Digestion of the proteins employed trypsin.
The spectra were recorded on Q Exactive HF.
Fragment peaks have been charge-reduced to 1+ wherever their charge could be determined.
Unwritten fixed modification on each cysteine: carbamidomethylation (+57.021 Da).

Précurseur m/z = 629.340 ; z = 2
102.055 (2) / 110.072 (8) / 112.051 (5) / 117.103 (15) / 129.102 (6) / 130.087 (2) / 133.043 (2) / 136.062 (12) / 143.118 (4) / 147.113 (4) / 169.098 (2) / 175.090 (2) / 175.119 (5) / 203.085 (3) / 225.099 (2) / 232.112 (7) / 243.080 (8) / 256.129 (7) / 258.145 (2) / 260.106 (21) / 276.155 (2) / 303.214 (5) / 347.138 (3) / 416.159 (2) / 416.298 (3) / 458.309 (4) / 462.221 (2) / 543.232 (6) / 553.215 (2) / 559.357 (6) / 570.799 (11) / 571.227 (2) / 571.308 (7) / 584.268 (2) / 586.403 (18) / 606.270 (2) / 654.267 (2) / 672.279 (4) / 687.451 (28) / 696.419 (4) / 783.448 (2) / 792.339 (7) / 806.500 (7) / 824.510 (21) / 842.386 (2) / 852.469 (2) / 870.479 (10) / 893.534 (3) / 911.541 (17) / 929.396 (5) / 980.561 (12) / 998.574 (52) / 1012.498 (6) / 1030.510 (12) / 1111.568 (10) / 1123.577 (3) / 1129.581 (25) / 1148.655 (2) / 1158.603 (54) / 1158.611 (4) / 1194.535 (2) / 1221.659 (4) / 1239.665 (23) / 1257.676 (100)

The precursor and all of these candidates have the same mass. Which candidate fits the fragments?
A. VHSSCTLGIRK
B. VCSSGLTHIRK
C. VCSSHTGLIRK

VCSSHTGLIRK, option C. b and y ion matches: 10 for A, 11 for B and 15 for C.

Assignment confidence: near certain
Peak labels: 110.072 [Imm-H]; 129.102 [y1-18]; 130.087 [y1-17]; 133.043 [Imm-C(cam)]; 147.113 [y1]; 225.099 [internal SH]; 232.112 [a2]; 260.106 [b2]; 303.214 [y2]; 347.138 [b3]; 416.159 [b4-18]; 416.298 [y3]; 543.232 [a5]; 553.215 [b5-18]; 570.799 [y10-18(2+)]; 571.227 [b5]; 586.403 [y5]; 654.267 [b6-18]; 672.279 [b6]; 687.451 [y6]; 806.500 [y7-18]; 824.510 [y7]; 842.386 [b8]; 893.534 [y8-18]; 911.541 [y8]; 980.561 [y9-18]; 998.574 [y9]; 1111.568 [b10]; 1158.603 [y10]; 1257.676 [precursor]